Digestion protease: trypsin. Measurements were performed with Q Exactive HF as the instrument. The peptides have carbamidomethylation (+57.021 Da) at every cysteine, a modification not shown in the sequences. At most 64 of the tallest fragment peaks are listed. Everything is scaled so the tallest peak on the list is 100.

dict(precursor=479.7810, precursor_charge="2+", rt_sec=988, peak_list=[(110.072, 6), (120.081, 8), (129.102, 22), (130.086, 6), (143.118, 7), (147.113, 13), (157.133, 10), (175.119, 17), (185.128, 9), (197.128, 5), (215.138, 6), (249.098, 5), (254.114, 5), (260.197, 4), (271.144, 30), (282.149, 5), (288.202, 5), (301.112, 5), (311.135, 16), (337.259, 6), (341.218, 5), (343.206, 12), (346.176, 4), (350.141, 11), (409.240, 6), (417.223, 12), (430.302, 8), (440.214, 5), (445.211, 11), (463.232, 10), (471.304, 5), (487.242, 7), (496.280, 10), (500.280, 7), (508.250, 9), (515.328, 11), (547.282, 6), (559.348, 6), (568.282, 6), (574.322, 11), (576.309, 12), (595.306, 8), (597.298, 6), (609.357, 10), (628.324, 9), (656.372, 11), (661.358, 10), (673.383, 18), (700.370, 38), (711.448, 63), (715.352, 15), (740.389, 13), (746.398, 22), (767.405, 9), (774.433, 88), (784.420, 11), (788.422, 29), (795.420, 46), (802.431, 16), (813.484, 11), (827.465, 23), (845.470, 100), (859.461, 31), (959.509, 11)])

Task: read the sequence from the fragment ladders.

In neutral form, the 2+ precursor at m/z 479.7810 has a mass of 957.547 Da.

Here is the y series, read from the C-terminus and starting from water plus a proton (19.018):
y1 147.113: +128.095 = K
y2 260.197: +113.084 = L/I
y4 430.302: +170.105 = a gap that fits A + V, or G + L/I (order open)
y5 559.348: +129.046 = E
y6 673.383: +114.035 = N
y7 774.433: +101.050 = T
y8 845.470: +71.037 = A
Subtract the last y ion from the whole peptide (MH+): 113.08 = L/I

That gives LATNE<gap 170.105>LK; these steps do not settle the rest. I and L are not distinguished.

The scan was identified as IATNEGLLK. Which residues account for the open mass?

170.105 Da is GL, whose residues add up to 170.106.
Peptide mass: 957.549 Da (calculated).

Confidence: almost certain
Assigned peaks: y_1-H2O = 129.102, y_1-NH3 = 130.086, y_1 = 147.113, a_2 = 157.133, b_2 = 185.128, y_2 = 260.197, NEG internal = 301.112, y_4 = 430.302, y_5 = 559.348, y_6 = 673.383, y_7 = 774.433, b_8-NH3 = 795.420, y_8-H2O = 827.465, y_8 = 845.470